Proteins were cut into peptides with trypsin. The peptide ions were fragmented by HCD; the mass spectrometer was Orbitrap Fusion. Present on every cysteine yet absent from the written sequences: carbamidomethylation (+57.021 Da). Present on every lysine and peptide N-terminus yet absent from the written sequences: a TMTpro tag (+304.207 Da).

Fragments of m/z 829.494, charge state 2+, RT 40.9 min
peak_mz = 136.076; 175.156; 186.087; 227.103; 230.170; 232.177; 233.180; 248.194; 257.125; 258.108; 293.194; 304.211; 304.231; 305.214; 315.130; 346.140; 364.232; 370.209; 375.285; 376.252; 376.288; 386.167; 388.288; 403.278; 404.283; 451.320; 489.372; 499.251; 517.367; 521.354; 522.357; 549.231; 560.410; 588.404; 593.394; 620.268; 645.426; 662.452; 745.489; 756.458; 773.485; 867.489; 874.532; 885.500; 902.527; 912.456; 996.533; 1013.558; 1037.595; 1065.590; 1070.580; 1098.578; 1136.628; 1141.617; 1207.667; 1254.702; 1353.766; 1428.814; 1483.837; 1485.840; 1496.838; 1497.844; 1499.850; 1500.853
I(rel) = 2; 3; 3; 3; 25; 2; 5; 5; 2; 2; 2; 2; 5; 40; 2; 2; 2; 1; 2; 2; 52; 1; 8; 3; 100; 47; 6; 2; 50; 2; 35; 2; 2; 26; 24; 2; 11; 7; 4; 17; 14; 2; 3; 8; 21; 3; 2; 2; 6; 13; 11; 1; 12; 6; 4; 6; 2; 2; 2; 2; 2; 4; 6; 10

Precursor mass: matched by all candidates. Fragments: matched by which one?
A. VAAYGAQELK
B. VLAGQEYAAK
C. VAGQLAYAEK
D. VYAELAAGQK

It's B: VLAGQEYAAK. b and y ions that find a matching peak: 4 for A, 18 for B, 6 for C and 4 for D.

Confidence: almost certain
Labelled peaks:
b1 404.283
a1 376.288
b2 517.367
y1 451.320
tag ion 305.214
y2 522.357
b3 588.404
y3 593.394
b6 902.527
y4 756.458
b5 773.485
b7 1065.590
b8 1136.628
b4 645.426
y7 1070.580
y5 885.500
a7 1037.595
y8 1141.617
y9 1254.702
a2 489.372
a5 745.489
b9 1207.667
a6 874.532
int GQ 186.087
int GQE 315.130
a3 560.410
y5-18 867.489
int AGQ 257.125
y6 1013.558
imm Y 136.076
int QE 258.108
y6-17 996.533
int LAGQ 370.209
int AGQE 386.167